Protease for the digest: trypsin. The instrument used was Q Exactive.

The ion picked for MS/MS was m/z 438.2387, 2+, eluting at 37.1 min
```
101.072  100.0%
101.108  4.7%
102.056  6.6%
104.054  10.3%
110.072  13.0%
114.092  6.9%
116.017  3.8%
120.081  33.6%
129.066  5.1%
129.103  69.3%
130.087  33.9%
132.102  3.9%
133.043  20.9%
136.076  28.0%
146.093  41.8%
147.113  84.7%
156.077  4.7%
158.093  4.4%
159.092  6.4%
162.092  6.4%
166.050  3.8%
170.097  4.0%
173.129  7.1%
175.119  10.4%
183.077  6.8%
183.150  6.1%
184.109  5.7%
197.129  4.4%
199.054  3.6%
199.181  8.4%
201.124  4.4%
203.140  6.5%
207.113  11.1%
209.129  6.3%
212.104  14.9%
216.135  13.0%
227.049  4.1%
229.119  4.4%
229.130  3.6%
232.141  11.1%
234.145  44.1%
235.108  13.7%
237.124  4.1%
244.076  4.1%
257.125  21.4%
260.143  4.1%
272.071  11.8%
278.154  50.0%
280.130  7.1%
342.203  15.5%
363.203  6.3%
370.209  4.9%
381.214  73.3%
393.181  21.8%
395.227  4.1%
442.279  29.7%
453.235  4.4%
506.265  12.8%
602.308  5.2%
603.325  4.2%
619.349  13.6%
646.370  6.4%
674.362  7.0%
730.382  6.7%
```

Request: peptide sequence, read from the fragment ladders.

For precursor m/z 438.2387 and charge 2+: neutral mass 874.463 Da.

y ladder, starting at 19.018 for water plus a proton, read from the C-terminus:
y1 147.113: +128.095 = K
y2 278.154: +131.041 = M
y3 393.181: +115.027 = D
y4 506.265: +113.084 = L/I
y5 619.349: +113.084 = L/I
Remaining mass between the last y ion and MH+: 256.12 = maybe Q + Q

The b ladder begins at 1.007 (a proton) and is read from the N-terminus:
b1 129.066: +128.059 = A with the terminal +57.02
b2 257.125: +128.059 = Q
b3 370.209: +113.084 = L/I

Peptide: (+57.02)-AQLIDMK | calculated mass: 874.458 Da. Telling L from I takes more than these masses.

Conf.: 90%
Peak annotations: [(101.072, "a1"), (101.108, "immonium K"), (104.054, "immonium M"), (129.066, "b1"), (129.103, "y1-H2O"), (130.087, "y1-NH3"), (147.113, "y1"), (229.130, "a2"), (257.125, "b2"), (260.143, "y2-H2O"), (278.154, "y2"), (342.203, "int. LID"), (370.209, "b3"), (393.181, "y3"), (506.265, "y4"), (619.349, "y5"), (730.382, "y6-NH3")]